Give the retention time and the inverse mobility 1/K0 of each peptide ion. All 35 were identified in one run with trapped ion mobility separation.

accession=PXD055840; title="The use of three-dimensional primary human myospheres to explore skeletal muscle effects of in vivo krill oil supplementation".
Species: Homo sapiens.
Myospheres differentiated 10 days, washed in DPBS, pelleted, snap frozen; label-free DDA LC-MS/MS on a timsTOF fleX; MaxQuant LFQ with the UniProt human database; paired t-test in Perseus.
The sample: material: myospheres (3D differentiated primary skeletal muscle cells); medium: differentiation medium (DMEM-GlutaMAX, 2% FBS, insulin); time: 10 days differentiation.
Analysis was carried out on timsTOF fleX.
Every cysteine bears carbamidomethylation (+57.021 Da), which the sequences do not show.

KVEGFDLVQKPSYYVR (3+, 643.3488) RT 24.8 min; 1/K0 = 0.894
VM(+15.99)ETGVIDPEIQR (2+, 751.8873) RT 21.6 min; 1/K0 = 0.963
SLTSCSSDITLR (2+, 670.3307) RT 20.7 min; 1/K0 = 0.931
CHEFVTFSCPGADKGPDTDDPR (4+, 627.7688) RT 20.3 min; 1/K0 = 0.888
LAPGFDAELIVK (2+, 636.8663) RT 32.6 min; 1/K0 = 0.915
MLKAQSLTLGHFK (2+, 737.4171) RT 25.8 min; 1/K0 = 1.002
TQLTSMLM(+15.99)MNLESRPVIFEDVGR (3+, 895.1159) RT 40.7 min; 1/K0 = 0.953
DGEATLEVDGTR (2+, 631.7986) RT 16.2 min; 1/K0 = 0.887
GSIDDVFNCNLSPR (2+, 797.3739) RT 30.1 min; 1/K0 = 1.006
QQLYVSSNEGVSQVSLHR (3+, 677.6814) RT 21.3 min; 1/K0 = 0.923
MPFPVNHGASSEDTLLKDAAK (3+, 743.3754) RT 24.6 min; 1/K0 = 0.969
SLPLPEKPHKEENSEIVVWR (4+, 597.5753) RT 22.8 min; 1/K0 = 0.900
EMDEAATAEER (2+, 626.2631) RT 9.6 min; 1/K0 = 0.867
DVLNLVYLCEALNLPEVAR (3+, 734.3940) RT 42.1 min; 1/K0 = 0.970
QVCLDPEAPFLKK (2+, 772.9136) RT 27.3 min; 1/K0 = 1.011
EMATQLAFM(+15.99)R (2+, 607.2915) RT 23.6 min; 1/K0 = 0.869
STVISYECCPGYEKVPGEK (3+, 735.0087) RT 20.7 min; 1/K0 = 0.918
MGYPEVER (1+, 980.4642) RT 13.1 min; 1/K0 = 1.277
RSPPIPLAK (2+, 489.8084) RT 14.2 min; 1/K0 = 0.883
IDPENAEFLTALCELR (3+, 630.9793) RT 41.0 min; 1/K0 = 0.871
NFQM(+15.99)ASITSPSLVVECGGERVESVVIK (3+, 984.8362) RT 33.6 min; 1/K0 = 1.162
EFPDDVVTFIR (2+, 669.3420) RT 36.9 min; 1/K0 = 0.909
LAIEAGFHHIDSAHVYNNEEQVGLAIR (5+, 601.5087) RT 27.9 min; 1/K0 = 0.870
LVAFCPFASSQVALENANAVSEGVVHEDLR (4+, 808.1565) RT 39.2 min; 1/K0 = 1.021
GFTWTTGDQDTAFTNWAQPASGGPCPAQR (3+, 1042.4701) RT 35.3 min; 1/K0 = 1.009
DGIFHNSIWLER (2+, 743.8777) RT 32.4 min; 1/K0 = 0.998
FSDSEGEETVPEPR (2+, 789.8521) RT 16.6 min; 1/K0 = 0.974
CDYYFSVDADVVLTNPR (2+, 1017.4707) RT 35.4 min; 1/K0 = 1.158
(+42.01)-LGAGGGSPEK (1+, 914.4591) RT 8.3 min; 1/K0 = 1.276
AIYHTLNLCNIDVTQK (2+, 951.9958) RT 27.3 min; 1/K0 = 1.124
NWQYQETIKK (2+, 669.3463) RT 14.9 min; 1/K0 = 0.928
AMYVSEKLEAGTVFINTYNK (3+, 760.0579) RT 31.4 min; 1/K0 = 0.997
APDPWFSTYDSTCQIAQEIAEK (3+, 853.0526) RT 39.0 min; 1/K0 = 0.996
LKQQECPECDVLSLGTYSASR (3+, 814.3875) RT 27.0 min; 1/K0 = 0.918
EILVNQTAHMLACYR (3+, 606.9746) RT 29.5 min; 1/K0 = 0.857